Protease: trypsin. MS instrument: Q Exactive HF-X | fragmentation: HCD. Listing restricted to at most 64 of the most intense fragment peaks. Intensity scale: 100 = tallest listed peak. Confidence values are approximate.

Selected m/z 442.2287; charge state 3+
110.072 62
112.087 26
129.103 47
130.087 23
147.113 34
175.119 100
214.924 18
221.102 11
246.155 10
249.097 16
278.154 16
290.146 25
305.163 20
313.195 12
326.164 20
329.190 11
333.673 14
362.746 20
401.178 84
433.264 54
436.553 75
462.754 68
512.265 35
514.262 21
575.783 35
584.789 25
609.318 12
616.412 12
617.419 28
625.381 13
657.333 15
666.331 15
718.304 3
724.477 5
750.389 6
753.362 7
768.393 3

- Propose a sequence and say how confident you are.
  REDIHVREDR (prob. 0.99)

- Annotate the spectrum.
  imm(H) at 110.072, imm(R-NH3) at 112.087, y1 at 175.119, y2 at 290.146, b5++ at 326.164, b3 at 401.178, precursor-NH3+++ at 436.553, y7++ at 462.754, b4 at 514.262, b9++ at 575.783, y9++ at 584.789, y5-NH3 at 657.333, b6 at 750.389

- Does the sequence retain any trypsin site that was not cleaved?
  Number missed: 2, directly after R1 and R7.

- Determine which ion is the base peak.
  The signal at m/z 175.119 is annotated y1: the last residue (R), charge 1+.